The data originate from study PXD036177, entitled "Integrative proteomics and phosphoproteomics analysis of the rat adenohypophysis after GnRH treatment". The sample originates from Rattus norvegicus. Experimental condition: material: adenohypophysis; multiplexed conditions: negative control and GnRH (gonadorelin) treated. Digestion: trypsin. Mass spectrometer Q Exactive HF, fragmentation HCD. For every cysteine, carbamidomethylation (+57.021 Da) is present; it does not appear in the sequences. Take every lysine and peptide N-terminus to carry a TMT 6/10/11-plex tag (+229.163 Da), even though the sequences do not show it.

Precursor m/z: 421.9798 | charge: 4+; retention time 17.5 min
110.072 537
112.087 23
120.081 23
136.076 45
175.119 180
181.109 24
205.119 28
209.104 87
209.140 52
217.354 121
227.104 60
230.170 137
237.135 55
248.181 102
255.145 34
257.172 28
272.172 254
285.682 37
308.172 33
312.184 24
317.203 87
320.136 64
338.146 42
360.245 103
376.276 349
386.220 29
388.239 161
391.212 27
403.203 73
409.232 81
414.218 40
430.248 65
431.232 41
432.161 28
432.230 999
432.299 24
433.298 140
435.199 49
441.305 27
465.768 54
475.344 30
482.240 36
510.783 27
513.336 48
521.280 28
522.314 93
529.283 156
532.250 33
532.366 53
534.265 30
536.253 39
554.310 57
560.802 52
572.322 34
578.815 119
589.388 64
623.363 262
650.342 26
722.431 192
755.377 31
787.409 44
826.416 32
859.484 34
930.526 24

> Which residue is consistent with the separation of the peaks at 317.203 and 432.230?
Observed 115.027, residue mass 115.027, matched to aspartate (D).

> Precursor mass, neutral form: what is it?
It comes to 1683.890 Da, via (m/z − 1.00728) × 4.

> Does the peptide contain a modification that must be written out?
Nope.

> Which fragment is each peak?
y_1 +R at 175.119, y_2 +P at 272.172, y_3 +H at 409.232, y_3²⁺ at 205.119, y_4 +L at 522.314, y_5 +T at 623.363, y_5²⁺ at 312.184, y_6 +V at 722.431, y_7 +H at 859.484, y_7²⁺ at 430.248, y_8 +A at 930.526, y_8²⁺ at 465.768, y_10²⁺ +PE at 578.815, b_1 +S at 317.203, b_2 +D at 432.230, b_3 +P at 529.283, b_5 +PE at 755.377, b_6 +A at 826.416, b_7²⁺ +H at 482.240, y_2-NH3 at 255.145, y_9-H2O²⁺ at 521.280, b_2-H2O at 414.218, internal AH-CO at 181.109, internal AH at 209.104, internal HV-CO at 209.140, internal PE at 227.104, internal HV at 237.135, internal AHV at 308.172, internal EAH-H2O at 320.136, internal EAH at 338.146, internal PEAH at 435.199, internal PPEAH at 532.250, internal PEAHV at 534.265, imm(H) at 110.072, imm(R-NH3) at 112.087, tag ion at 230.170

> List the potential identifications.
SDPPEAHVTLHPR - 99%

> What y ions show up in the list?
y1, y2, y3, y4, y5, y6, y7, y8 and y10.

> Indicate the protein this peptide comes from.
Class I histocompatibility antigen, Non-RT1.A alpha-1 chain (RT1-Aw2, P15978), residues 206 to 218 (other genes whose proteins hold it: 20).

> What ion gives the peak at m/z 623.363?
m/z: 623.363 | Ion: y_5 | Description: the last 5 residues (TLHPR), charge 1+